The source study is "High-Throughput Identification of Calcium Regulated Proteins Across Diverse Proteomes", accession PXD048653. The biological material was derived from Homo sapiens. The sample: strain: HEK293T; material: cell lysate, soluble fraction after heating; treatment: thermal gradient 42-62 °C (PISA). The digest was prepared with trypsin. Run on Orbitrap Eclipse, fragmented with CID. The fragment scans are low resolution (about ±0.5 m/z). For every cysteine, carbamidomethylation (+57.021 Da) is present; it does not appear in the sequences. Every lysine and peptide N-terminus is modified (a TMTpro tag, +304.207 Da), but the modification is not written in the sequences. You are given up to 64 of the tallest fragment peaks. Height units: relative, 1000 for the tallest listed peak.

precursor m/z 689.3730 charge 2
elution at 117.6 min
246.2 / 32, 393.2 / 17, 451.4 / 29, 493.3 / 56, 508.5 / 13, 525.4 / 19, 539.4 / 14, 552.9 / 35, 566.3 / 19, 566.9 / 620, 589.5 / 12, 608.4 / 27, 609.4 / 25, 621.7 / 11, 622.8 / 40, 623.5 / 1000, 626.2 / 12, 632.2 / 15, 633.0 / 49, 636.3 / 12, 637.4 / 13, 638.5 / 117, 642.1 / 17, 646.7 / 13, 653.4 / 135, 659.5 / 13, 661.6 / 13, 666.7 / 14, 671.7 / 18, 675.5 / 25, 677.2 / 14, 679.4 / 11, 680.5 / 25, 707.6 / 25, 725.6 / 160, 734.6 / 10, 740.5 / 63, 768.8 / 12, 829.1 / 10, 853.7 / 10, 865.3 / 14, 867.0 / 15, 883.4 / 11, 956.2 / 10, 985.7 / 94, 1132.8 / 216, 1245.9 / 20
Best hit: GYISPYFIN, 99%
PTMs: only the fixed ones; Calculated monoisotopic mass: 1376.7301 Da; Explained intensity: 28%; Bond coverage: 5 of 8; Source protein: 60 kDa heat shock protein, mitochondrial (HSPD1, P10809); Neutral mass: 1376.731 Da; Cleavage: one end was not made by the enzyme; Order not fixed by the main ion series: G1-I3, P5-Y6
Annotated peaks: y2 (246.2), y5 (653.4), y6 (740.5), b3 (638.5), b4 (725.6), b6 (985.7), b7 (1132.8), b8 (1245.9), b4-18 (707.6), p-18(2+) (680.5)